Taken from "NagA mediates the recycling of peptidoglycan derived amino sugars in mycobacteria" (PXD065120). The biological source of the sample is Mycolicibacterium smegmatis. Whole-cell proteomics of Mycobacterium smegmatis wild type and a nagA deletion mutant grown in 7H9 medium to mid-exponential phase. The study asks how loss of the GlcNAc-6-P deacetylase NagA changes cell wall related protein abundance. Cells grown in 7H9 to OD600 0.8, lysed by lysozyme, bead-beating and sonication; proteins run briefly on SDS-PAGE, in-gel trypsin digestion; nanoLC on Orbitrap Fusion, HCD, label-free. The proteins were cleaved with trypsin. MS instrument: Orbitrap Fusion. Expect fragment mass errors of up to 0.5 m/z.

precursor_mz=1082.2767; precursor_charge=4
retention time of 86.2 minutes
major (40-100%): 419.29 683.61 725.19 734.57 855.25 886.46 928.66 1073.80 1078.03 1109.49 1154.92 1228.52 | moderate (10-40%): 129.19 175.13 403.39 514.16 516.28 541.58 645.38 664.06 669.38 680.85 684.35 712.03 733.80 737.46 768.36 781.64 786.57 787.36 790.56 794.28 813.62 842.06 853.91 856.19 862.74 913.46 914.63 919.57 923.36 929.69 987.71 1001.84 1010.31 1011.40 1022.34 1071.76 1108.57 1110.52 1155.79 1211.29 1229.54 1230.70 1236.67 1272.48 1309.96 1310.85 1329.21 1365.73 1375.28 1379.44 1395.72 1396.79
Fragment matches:
mz,ion
175.13,y1 +R
516.28,y5
645.38,y6 +E
923.36,y8 +YD
1022.34,y9 +V
1109.49,y10 +S
786.57,y14++
1154.92,y22++
514.16,b4
913.46,b9
1228.52,b12 +SVE
683.61,b13++ +H
733.80,b14++ +T
790.56,b15++ +I
855.25,b16++ +E
928.66,b17++ +F
1010.31,b18++ +Y
813.62,b23+++
886.46,b25+++ +FA
768.36,b7-NH3
129.19,a1
1309.96,y24++ or y37+++
1078.03,parent-H2O++++
1110.52,y10 M+1
1229.54,b12 M+1
Best match: RLEDALSGASVEHTIEFYPAGHGFAVPDHLSVYDEAAAQR
Chance of being right: 0.99
Other contenders: none found
Monoisotopic mass: 4325.0778 Da
Explained intensity: 49%
Bond coverage: 18 of 39
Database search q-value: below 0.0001
Protein match: Hydrolase (MSMEG_2669, A0QVR8)
Organism: Mycolicibacterium smegmatis
Observed mass: 4325.078 Da